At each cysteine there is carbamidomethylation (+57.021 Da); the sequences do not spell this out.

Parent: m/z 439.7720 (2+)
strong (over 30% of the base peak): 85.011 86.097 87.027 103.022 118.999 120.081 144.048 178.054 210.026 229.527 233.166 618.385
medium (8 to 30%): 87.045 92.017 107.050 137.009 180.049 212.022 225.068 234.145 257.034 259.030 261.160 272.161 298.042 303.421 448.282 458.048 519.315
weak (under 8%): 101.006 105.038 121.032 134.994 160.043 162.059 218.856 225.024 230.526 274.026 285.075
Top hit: FIVATLSK [probable, 95%]
Mods: none | Elemental formula: C42H71N9O11 | Theoretical neutral mass: 877.5273 Da | Precursor mass error: +2.4 ppm | Explained intensity: 35% | Backbone bonds with an ion: 4 of 7 | Protein: FK506-binding protein (Dvir\GJ14288, B4MBJ9) | Residues: 47-54 | Order taken from the database: F1-I2, T5-L6, S7-K8
Peak annotations: 86.097 L/I immonium, 120.081 F immonium, 233.166 a2, 234.145 y2, 261.160 b2, 272.161 int. VAT, 448.282 y4, 519.315 y5, 618.385 y6

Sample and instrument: The sample was sourced from Drosophila virilis. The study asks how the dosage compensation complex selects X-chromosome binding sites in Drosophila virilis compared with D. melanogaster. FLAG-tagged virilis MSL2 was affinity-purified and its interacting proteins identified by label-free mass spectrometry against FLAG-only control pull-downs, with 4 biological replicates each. Conditions of this sample: treatment: FLAG pull-down of MSL2vir-FLAG; extract: anti-FLAG affinity purification, on-bead tryptic digest. Proteins were digested with trypsin. Instrument = Q Exactive HF; fragmentation = HCD.